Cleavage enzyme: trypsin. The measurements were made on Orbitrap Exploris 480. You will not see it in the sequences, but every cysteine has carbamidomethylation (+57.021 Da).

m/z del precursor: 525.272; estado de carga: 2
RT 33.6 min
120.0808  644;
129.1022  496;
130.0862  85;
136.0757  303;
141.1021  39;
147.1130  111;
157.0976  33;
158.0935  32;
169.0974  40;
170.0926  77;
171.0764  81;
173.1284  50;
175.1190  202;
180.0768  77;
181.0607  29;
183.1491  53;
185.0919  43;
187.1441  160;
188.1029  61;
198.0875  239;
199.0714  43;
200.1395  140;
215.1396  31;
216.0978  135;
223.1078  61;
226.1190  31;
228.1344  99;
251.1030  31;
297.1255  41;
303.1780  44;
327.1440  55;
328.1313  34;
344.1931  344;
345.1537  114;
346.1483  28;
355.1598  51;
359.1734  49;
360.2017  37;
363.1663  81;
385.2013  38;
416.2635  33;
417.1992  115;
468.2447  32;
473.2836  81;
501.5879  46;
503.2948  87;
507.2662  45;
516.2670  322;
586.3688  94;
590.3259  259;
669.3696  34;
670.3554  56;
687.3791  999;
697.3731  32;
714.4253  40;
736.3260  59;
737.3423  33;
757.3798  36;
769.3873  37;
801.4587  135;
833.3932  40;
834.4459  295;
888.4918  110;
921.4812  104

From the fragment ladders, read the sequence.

Taking the precursor at m/z 525.272 with its charge of 2+, we get a neutral mass of 1048.529 Da.

Here is the y series, read from the C-terminus and starting from water plus a proton (19.018):
y1 175.1190: +156.1012 = R
y2 303.1780: +128.0590 = Q
y3 416.2635: +113.0855 = L/I
y4 503.2948: +87.0313 = S
y5 590.3259: +87.0311 = S
y6 687.3791: +97.0532 = P
y7 834.4459: +147.0668 = F
y8 921.4812: +87.0353 = S
MH+ exceeds the last y ion by 128.06, corresponding to Q

b ladder, starting at 1.007 for a proton, read from the N-terminus:
b2 216.0978: +215.0905 = tentatively N + T, or Q + S, order unknown
b3 363.1663: +147.0685 = F

The sequence assigned to this spectrum is QSFPSSLQR, and its computed mass is 1048.530 Da. Note that the steps do not separate L from I.

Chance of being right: 0.99
Peak identities: 687.38 (y6) | 120.08 (imm(F)) | 344.19 (y6++) | 516.27 (parent-H2O++) | 834.45 (y7) | 590.33 (y5) | 198.09 (b2-H2O) | 175.12 (y1) | 216.10 (b2) | 345.15 (b3-H2O) | 921.48 (y8) | 503.29 (y4) | 363.17 (b3) | 188.10 (a2) | 670.36 (y6-NH3) | 303.18 (y2) | 185.09 (int PS) | 199.07 (b2-NH3) | 669.37 (y6-H2O) | 416.26 (y3) | 157.10 (int PS-CO) | 158.09 (y1-NH3)